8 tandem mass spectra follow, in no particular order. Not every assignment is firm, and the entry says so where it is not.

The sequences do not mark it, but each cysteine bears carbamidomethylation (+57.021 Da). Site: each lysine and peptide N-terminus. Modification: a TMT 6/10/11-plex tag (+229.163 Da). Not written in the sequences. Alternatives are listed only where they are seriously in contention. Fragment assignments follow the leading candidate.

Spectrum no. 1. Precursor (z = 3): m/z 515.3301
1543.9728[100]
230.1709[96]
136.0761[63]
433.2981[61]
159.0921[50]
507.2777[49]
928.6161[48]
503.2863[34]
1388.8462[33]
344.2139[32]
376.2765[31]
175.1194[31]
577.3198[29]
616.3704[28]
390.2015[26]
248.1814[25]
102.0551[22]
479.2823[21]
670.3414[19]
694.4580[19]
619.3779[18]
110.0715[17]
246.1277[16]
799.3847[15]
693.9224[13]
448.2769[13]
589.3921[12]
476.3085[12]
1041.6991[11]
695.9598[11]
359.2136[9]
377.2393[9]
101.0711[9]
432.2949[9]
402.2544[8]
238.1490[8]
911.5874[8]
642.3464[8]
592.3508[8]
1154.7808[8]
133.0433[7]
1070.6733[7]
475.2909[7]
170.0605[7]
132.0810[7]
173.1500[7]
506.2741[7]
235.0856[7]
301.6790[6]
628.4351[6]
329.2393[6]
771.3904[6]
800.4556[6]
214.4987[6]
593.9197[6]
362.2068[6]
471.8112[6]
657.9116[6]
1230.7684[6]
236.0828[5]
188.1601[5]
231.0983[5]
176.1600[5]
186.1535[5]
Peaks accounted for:
175.1194,y1 +R
928.6161,y6
1041.6991,y7 +I
1154.7808,y8 +I
390.2015,b1 +C
503.2863,b2 +I
616.3704,b3 +I
800.4556,b5 +PS
628.4351,y3-NH3
911.5874,y6-NH3
362.2068,a1
475.2909,a2
1543.9728,precursor
133.0433,immonium C(cam)
230.1709,tag ion
Putative peptide: CIIPSVIKR
Match probability: 99%
Other contenders: none found
Calculated monoisotopic mass: 1542.9685 Da | Explained intensity: 36% | Protein: Actin-related protein 10 (ACTR10, Q9NZ32) | Position in protein: 37-45 | Neutral mass: 1542.968 Da

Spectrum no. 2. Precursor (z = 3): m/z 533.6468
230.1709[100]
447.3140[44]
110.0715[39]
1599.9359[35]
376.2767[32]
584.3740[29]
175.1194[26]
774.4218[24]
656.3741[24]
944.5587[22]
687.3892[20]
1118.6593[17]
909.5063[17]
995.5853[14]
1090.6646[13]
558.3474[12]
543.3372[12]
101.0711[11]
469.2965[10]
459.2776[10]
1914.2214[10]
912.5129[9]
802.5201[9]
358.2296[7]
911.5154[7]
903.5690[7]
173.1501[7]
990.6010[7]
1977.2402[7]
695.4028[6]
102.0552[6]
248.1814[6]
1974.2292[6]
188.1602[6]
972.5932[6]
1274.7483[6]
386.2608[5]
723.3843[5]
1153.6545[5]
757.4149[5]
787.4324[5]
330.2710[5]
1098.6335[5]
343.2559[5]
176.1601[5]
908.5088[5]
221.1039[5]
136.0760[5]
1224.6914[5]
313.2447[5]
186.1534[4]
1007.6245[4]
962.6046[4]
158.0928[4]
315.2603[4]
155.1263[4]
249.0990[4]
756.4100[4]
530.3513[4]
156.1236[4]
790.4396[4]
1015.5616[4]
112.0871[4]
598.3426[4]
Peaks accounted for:
376.2767,y1 +K
447.3140,y2 +A
584.3740,y3 +H
358.2296,b1 +Q
459.2776,b2 +T
558.3474,b3 +V
687.3892,b4 +E
774.4218,b5 +S
1015.5616,b7 +IQ
695.4028,y4-NH3
1224.6914,y9-NH3
756.4100,b5-H2O
530.3513,a3
101.0711,immonium Q
102.0552,immonium E
110.0715,immonium H
230.1709,tag ion
Putative peptide: QTVESIQHAK
Match probability: 99%
Other contenders: none found
Calculated monoisotopic mass: 1597.9194 Da | Explained intensity: 48% | Protein: Translation initiation factor IF-2, mitochondrial (MTIF2, P46199) | Position in protein: 268-277 | Neutral mass: 1597.919 Da

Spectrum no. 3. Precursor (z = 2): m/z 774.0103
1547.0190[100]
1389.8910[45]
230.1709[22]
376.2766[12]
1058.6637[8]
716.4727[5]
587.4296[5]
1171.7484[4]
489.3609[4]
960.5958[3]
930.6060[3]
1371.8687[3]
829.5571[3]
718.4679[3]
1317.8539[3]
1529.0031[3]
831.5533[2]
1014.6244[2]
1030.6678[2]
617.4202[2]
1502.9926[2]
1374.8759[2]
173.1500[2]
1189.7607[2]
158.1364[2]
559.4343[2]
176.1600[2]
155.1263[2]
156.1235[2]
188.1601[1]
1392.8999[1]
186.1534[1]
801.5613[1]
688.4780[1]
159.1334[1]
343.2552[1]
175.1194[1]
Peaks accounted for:
376.2766,y1 +K
489.3609,y2 +I
617.4202,y3 +Q
718.4679,y4 +T
831.5533,y5 +L
960.5958,y6 +E
587.4296,b1 +K
716.4727,b2 +E
829.5571,b3 +L
930.6060,b4 +T
1058.6637,b5 +Q
1171.7484,b6 +I
559.4343,a1
688.4780,a2
801.5613,a3
1030.6678,a5
1547.0190,precursor
230.1709,tag ion
Putative peptide: KELTQIK
Match probability: 70%
Other contenders: KEITQLK (prob. 30%)
The sequence fits with Ile and with Leu.
Neutral mass: 1546.006 Da

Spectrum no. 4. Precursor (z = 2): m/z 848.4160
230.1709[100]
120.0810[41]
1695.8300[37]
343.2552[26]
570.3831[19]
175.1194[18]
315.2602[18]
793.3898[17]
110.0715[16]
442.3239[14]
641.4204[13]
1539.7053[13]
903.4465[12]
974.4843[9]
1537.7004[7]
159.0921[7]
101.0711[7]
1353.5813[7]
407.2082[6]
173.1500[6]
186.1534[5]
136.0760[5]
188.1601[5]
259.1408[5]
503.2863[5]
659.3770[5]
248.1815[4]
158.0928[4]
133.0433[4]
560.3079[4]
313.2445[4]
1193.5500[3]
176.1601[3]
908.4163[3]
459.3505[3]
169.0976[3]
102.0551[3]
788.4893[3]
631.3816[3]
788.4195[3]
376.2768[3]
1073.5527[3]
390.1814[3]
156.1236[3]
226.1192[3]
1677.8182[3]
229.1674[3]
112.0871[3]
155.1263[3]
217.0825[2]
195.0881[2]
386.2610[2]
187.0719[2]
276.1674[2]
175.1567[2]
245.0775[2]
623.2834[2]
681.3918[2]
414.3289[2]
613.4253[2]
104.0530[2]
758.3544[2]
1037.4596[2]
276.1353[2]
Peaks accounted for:
175.1194,y1 +R
276.1674,y2 +T
407.2082,y3 +M
623.2834,y5 +SE
793.3898,y7 +AV
908.4163,y8 +D
1037.4596,y9 +E
1193.5500,y11 +GV
1353.5813,y12 +C
343.2552,b1 +I
503.2863,b2 +C
560.3079,b3 +G
659.3770,b4 +V
788.4195,b5 +E
903.4465,b6 +D
974.4843,b7 +A
1073.5527,b8 +V
158.0928,y1-NH3
259.1408,y2-NH3
390.1814,y3-NH3
315.2602,a1
631.3816,a4
1695.8300,precursor
102.0551,immonium E
104.0530,immonium M
112.0871,immonium R-NH3
133.0433,immonium C(cam)
230.1709,tag ion
Putative peptide: ICGVEDAVSEMTR
Match probability: 99%
Other contenders: none found
Calculated monoisotopic mass: 1694.8170 Da | Explained intensity: 58% | Protein: Phosphoserine phosphatase (PSPH, P78330) | Position in protein: 37-49 | Neutral mass: 1694.817 Da

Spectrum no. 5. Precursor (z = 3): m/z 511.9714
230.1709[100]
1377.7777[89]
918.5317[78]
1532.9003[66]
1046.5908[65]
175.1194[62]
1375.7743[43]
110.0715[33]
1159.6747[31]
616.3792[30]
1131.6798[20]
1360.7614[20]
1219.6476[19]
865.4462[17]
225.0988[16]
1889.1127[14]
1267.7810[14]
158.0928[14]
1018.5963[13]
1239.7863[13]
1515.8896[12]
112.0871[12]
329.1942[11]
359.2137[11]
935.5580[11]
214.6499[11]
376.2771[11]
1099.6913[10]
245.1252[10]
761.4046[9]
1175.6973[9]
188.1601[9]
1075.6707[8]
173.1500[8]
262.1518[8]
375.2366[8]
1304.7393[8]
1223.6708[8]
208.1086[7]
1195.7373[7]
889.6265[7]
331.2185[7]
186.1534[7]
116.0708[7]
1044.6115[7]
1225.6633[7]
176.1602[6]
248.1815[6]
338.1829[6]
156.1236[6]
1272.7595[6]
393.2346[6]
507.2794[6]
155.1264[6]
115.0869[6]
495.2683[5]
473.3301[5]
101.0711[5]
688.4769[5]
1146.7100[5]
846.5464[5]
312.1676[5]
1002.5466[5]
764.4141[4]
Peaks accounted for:
175.1194,y1 +R
262.1518,y2 +S
375.2366,y3 +L
616.3792,y5 +QL
1175.6973,y8 +KSD
359.2137,b1 +E
918.5317,b4 +KSD
1046.5908,b5 +Q
1159.6747,b6 +L
1272.7595,b7 +L
158.0928,y1-NH3
245.1252,y2-NH3
331.2185,a1
688.4769,a2
1018.5963,a5
1131.6798,a6
101.0711,immonium Q
112.0871,immonium R-NH3
230.1709,tag ion
Putative peptide: EKSDQLLSR
Match probability: 99%
Other contenders: none found
Calculated monoisotopic mass: 1532.8928 Da | Explained intensity: 46% | Protein: Laminin subunit gamma-2 (LAMC2, Q13753) | Position in protein: 918-926 | Neutral mass: 1532.892 Da

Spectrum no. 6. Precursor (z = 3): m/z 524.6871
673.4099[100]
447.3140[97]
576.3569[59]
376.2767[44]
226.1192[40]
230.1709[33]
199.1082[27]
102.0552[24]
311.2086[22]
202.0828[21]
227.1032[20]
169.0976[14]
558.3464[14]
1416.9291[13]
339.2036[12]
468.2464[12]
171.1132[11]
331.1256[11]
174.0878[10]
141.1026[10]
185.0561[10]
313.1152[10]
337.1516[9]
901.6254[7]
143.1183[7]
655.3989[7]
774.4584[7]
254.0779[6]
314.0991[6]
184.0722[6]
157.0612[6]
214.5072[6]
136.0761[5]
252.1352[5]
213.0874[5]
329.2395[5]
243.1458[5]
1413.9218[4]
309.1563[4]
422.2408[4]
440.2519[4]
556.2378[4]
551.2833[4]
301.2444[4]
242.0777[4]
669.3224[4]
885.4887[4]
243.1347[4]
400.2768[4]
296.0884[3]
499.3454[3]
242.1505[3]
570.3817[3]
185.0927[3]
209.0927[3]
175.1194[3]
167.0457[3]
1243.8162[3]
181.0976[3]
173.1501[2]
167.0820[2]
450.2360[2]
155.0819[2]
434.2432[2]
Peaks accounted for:
376.2767,y1 +K
901.6254,y4 +PAK
1243.8162,y8
329.2395,b1 +V
400.2768,b2 +A
499.3454,b3 +V
570.3817,b4 +A
301.2444,a1
230.1709,tag ion
Putative peptide: VAVATPAKK
Match probability: 90%
Other contenders: none found
Calculated monoisotopic mass: 1571.0379 Da | Explained intensity: 13% | Protein: Nucleolin (NCL, P19338) | Position in protein: 72-80 | Neutral mass: 1571.039 Da

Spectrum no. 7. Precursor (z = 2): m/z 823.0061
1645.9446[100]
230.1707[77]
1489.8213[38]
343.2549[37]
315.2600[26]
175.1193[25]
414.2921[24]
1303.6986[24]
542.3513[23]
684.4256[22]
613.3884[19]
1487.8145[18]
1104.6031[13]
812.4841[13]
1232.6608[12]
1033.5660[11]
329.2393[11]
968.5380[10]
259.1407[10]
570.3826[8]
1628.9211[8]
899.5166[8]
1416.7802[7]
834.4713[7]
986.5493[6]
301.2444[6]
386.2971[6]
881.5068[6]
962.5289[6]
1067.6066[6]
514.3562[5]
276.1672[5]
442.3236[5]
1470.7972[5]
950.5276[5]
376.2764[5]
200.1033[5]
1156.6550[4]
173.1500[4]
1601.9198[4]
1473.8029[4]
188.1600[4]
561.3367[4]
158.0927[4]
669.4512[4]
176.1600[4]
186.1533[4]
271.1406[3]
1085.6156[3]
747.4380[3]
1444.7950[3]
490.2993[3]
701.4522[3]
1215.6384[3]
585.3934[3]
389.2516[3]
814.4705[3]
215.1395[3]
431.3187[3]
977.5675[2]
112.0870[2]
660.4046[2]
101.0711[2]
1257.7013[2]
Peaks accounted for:
376.2764,y1 +K
329.2393,b1 +V
442.3236,b2 +I
570.3826,b3 +Q
669.4512,b4 +V
1156.6550,b10
585.3934,y3-H2O
301.2444,a1
101.0711,immonium Q
230.1707,tag ion
Putative peptide: VIQVAAGSSNLK
Match probability: 90%
Other contenders: none found
Calculated monoisotopic mass: 1643.9976 Da | Explained intensity: 18% | Protein: Aldehyde dehydrogenase, mitochondrial (ALDH2, P05091) | Position in protein: 269-280 | Neutral mass: 1643.998 Da

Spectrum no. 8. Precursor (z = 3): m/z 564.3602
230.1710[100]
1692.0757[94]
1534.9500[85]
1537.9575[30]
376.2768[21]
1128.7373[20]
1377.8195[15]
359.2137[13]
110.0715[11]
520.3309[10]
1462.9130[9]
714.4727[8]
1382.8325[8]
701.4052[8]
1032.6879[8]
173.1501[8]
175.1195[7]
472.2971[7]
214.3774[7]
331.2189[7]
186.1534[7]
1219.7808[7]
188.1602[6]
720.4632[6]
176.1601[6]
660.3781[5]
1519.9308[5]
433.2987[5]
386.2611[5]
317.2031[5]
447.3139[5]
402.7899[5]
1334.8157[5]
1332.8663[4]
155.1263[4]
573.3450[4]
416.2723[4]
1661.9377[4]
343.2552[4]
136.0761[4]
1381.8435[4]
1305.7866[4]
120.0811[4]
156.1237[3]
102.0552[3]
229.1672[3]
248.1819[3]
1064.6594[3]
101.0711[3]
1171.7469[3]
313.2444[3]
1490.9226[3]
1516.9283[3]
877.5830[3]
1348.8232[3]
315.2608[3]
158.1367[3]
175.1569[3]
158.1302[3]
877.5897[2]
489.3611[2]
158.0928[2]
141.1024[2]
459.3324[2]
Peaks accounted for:
376.2768,y1 +K
489.3611,y2 +I
1348.8232,y8
343.2552,b1 +L
660.3781,b4 +TTD
315.2608,a1
230.1710,tag ion
Putative peptide: LTTDKANIK
Match probability: 90%
Other contenders: none found
Calculated monoisotopic mass: 1690.0598 Da | Explained intensity: 21% | Protein: Syntaxin-binding protein 2 (STXBP2, Q15833) | Position in protein: 316-324 | Neutral mass: 1690.059 Da

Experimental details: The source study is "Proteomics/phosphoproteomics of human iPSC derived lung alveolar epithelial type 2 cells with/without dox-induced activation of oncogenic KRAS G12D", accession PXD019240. Organism of origin: Homo sapiens. Protease for the digest: trypsin. Note that the instrument was Q Exactive HF-X. Peaks come from MaxQuant's processed lists, in which most multiply charged fragments are given as 1+.